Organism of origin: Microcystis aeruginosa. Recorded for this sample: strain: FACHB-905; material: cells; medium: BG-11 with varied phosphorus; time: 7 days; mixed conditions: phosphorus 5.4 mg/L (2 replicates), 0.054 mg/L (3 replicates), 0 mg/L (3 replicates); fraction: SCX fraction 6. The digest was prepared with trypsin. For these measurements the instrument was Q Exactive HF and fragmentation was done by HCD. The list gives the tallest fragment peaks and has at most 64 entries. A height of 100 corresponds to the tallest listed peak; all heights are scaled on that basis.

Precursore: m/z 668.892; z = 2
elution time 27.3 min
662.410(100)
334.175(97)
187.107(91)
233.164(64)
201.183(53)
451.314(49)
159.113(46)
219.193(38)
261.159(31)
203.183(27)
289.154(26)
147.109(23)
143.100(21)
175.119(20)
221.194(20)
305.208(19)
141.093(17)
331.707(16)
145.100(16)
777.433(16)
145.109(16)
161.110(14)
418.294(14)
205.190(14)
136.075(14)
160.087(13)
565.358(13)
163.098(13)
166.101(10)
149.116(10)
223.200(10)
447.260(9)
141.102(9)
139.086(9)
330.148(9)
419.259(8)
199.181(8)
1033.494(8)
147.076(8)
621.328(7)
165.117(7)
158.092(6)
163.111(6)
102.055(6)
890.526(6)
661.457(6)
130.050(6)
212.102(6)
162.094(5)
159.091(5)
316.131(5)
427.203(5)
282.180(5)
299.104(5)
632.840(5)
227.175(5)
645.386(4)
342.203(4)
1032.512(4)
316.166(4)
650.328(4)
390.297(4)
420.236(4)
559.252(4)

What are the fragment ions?
y1 +K[iTRAQ8plex] 451.314; y2 +N 565.358; y3 +P 662.410; y4 +D 777.433; y5 +I 890.526; b2 +SV 187.107; b3 +F 334.175; b4 +I 447.260; y3-NH3 645.386; b3-H2O 316.166; a2 159.113; int IID 342.203

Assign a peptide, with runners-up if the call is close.
- SVFIIDPNK[iTRAQ8plex] 0.99

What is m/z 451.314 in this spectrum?
Identity of m/z 451.314: y1 - the last residue (K), charge 1+.

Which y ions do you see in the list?
y1, y2, y3, y4 and y5.